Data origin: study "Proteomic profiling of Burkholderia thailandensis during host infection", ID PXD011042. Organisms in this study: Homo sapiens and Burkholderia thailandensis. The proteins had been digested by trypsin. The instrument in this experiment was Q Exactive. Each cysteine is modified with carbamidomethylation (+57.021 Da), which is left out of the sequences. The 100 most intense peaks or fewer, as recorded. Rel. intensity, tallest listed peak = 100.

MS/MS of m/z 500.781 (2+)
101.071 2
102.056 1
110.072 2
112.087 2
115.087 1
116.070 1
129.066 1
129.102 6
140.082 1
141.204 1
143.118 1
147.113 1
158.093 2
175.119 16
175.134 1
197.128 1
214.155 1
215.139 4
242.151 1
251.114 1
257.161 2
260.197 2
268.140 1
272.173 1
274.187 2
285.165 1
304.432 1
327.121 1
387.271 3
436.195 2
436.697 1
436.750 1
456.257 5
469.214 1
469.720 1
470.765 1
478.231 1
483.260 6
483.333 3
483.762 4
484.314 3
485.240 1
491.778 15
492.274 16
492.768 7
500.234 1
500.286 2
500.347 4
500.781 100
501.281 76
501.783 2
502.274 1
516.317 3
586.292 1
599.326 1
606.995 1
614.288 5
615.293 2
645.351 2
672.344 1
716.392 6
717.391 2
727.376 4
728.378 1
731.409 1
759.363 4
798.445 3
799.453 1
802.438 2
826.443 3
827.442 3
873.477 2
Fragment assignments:
- prec++, 500.781
- prec++ M+1, 501.281
- y1, 175.119
- prec-NH3++, 492.274
- prec-H2O++, 491.778
- y6, 716.392
- b5, 614.288
- b6, 727.376
- b7, 826.443
- y4, 516.317
- a7, 798.445
- y3, 387.271
- b7 M+1, 827.442
- y1-NH3, 158.093
- y2, 274.187
- imm R-NH3, 112.087
- y6 M+1, 717.391
- y2-NH3, 257.161
- prec++ M+2, 501.783
- y5, 645.351
- b5 M+1, 615.293
- a1, 101.071
- b6 M+1, 728.378
- b2-NH3, 268.140
- b4, 485.240
- a7 M+1, 799.453
- b2, 285.165
- imm E, 102.056
- y7++, 436.750
- a5, 586.292
Assignment: QRAEEIVR
Confidence: 99%
PTMs: none | Protein: BON domain protein (C7S16_3839, A0AAW9D5Z2) | Neutral mass: 999.547 Da